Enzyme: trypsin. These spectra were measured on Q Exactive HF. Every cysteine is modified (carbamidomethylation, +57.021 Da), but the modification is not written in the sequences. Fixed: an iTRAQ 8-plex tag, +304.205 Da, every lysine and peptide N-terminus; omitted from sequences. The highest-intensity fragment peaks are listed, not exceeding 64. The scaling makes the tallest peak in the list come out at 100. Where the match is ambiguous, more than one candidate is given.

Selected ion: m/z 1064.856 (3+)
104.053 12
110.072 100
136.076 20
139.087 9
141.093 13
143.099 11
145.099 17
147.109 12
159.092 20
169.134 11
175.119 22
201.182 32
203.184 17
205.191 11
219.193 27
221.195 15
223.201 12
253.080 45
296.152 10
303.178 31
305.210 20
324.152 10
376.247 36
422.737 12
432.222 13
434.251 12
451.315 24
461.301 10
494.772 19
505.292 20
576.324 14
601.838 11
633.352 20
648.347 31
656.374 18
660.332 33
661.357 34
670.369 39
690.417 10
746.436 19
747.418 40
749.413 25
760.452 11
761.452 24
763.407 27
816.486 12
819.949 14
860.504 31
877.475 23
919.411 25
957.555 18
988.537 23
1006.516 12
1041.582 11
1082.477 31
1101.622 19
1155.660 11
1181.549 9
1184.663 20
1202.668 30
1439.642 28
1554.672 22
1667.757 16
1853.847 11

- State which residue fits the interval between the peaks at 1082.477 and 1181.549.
  The spacing of 99.072 matches valine (V), whose residue mass is 99.068.

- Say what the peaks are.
  Imm-H 110.072, Imm-Y 136.076, Imm-W 159.092, y1 175.119, y2 303.178, b1 376.247, y3 432.222, b2 505.292, b3 633.352, y5 660.332, b9-H2O^2+ 661.357, b9^2+ 670.369, b4 746.436, b10^2+ 763.407, b11^2+ 819.949, y8 919.411, b6 988.537, b15^2+ 1006.516, y9 1082.477, b7 1101.622, y10 1181.549, b8-H2O 1184.663, b8 1202.668, y13 1439.642, y14 1554.672, y15 1667.757, y16 1853.847

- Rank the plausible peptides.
  AEQLNQLTHWIDGSNVYGSDVEEQR
Reliability: 0.99
Lower-ranked matches: none close

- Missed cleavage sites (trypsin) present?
  None.

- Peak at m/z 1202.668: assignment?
  The ion b8 gives the peak at m/z 1202.668; it corresponds to the first 8 residues (AEQLNQLT), charge 1+.

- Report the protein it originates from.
  Peroxinectin (C7M84_016594, A0A3R7Q0J4), residues 405 to 429.